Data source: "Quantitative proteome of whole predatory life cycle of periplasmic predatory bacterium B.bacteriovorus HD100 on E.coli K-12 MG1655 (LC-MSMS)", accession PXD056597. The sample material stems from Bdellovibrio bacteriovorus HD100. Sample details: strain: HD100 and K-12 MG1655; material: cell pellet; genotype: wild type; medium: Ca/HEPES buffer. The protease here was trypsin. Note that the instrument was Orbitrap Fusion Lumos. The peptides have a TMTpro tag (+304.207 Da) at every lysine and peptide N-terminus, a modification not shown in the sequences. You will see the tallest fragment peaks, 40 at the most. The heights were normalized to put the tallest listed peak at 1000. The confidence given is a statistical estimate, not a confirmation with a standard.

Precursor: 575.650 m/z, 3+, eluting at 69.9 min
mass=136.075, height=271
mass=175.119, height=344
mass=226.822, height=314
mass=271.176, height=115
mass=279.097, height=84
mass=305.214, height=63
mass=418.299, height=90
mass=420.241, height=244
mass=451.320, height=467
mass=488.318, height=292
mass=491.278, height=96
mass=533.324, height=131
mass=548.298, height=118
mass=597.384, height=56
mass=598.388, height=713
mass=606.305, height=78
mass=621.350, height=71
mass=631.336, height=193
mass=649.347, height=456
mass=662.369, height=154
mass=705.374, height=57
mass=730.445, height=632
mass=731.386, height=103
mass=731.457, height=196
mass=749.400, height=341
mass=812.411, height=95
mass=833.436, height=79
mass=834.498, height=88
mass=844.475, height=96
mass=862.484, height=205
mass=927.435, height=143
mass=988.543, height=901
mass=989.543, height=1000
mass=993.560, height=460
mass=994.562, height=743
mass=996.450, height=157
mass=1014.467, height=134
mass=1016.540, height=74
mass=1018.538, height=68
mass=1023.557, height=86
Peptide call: ADGTYDSIFK
Certainty: confident
Next best: nothing close
Calculated mass: 1723.9278 Da
Share of listed intensity explained: 30%
Fragment annotation:
mass=136.075, height=271 immonium Y
mass=175.119, height=344 ?
mass=226.822, height=314 ?
mass=271.176, height=115 ?
mass=279.097, height=84 ?
mass=305.214, height=63 tag ion
mass=418.299, height=90 ?
mass=420.241, height=244 ?
mass=451.320, height=467 y1
mass=488.318, height=292 ?
mass=491.278, height=96 b2
mass=533.324, height=131 ?
mass=548.298, height=118 b3
mass=597.384, height=56 ?
mass=598.388, height=713 y2
mass=606.305, height=78 ?
mass=621.350, height=71 a4
mass=631.336, height=193 b4-H2O
mass=649.347, height=456 b4
mass=662.369, height=154 ?
mass=705.374, height=57 ?
mass=730.445, height=632 ?
mass=731.386, height=103 ?
mass=731.457, height=196 ?
mass=749.400, height=341 ?
mass=812.411, height=95 b5
mass=833.436, height=79 ?
mass=834.498, height=88 ?
mass=844.475, height=96 ?
mass=862.484, height=205 ?
mass=927.435, height=143 b6
mass=988.543, height=901 ?
mass=989.543, height=1000 ?
mass=993.560, height=460 ?
mass=994.562, height=743 ?
mass=996.450, height=157 b7-H2O
mass=1014.467, height=134 b7
mass=1016.540, height=74 ?
mass=1018.538, height=68 ?
mass=1023.557, height=86 ?